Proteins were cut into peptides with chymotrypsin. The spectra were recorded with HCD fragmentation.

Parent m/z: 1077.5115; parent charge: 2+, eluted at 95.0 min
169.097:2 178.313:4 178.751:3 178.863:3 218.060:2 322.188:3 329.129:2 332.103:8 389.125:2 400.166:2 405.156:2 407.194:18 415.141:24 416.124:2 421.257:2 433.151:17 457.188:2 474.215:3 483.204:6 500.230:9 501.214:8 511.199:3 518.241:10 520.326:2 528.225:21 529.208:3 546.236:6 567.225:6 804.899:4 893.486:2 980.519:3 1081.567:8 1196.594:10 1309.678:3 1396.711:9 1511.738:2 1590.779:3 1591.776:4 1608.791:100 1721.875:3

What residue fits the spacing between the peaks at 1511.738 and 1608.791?
The separation is 97.053, consistent with proline (P) at residue mass 97.053.

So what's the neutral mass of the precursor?
Neutral mass: 2153.008 Da; formula: (m/z − 1.00728) × 2.

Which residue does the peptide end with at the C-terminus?
That is phenylalanine (F).

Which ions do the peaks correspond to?
y_15 1608.791, b_4-H2O 415.141, b_5-H2O 528.225, b_4 433.151, a_5 518.241, y_11 1196.594, y_13 1396.711, b_3 332.103, y_10 1081.567, b_5 546.236, y_15^2+ 804.899, y_15-NH3 1591.776, b_5-NH3 529.208, y_15-H2O 1590.779, y_9 980.519, y_12 1309.678, y_2 322.188, y_16 1721.875, y_14 1511.738, y_3 421.257, y_4 520.326, b_2 218.060, y_8 893.486, a_4 405.156, b_4-NH3 416.124

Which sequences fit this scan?
C(cam)GNTIPDSIDTSSNTAVVRF
Estimated probability: 99%

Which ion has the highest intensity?
m/z 1608.791, ion y_15, the last 15 residues (PDSIDTSSNTAVVRF), charge 1+.

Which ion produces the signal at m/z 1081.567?
m/z 1081.567 is y_10: the last 10 residues (TSSNTAVVRF), charge 1+.

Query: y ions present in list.
y2, y3, y4, y8, y9, y10, y11, y12, y13, y14, y15 and y16.